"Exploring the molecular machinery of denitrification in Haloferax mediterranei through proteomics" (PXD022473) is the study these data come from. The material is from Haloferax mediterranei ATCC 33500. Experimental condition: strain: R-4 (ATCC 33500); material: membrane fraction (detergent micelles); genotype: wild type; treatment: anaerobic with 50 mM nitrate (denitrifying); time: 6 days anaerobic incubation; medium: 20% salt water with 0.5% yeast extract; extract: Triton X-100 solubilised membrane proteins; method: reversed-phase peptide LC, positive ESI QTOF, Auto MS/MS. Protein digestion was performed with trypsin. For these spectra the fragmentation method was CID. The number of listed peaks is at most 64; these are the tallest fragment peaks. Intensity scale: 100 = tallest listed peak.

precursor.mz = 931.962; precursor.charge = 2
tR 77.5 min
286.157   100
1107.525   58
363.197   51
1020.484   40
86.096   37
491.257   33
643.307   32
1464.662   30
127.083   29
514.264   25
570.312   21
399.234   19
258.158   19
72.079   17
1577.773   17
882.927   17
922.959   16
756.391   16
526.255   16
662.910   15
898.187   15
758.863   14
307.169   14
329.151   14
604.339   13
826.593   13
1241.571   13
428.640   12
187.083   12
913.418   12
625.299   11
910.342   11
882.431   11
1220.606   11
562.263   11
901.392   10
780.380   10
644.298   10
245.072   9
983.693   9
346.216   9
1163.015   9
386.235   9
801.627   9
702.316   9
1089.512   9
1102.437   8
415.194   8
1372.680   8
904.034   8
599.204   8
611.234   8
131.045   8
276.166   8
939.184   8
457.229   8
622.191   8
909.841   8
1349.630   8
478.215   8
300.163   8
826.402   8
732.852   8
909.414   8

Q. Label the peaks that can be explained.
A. 276.166 -> y2; 363.197 -> y3; 491.257 -> y4; 604.339 -> y5; 1020.484 -> y9; 1107.525 -> y10; 1220.606 -> y11; 1349.630 -> y12; 1464.662 -> y13; 732.852 -> y13^2; 1577.773 -> y14; 882.431 -> y15^2; 286.157 -> b2; 399.234 -> b3; 514.264 -> b4; 643.307 -> b5; 756.391 -> b6; 1372.680 -> b12; 1089.512 -> y10-18; 780.380 -> y14-18^2; 625.299 -> b5-18; 1241.571 -> b11-18; 258.158 -> a2; 922.959 -> p-18^2; 415.194 -> int WID; 72.079 -> immonium V; 86.096 -> immonium L/I; 882.927 -> y15^2 iso1

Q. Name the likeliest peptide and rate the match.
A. {"VWIDELSSDDVIQSTR": "firm, 99%"}

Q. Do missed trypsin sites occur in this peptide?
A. None.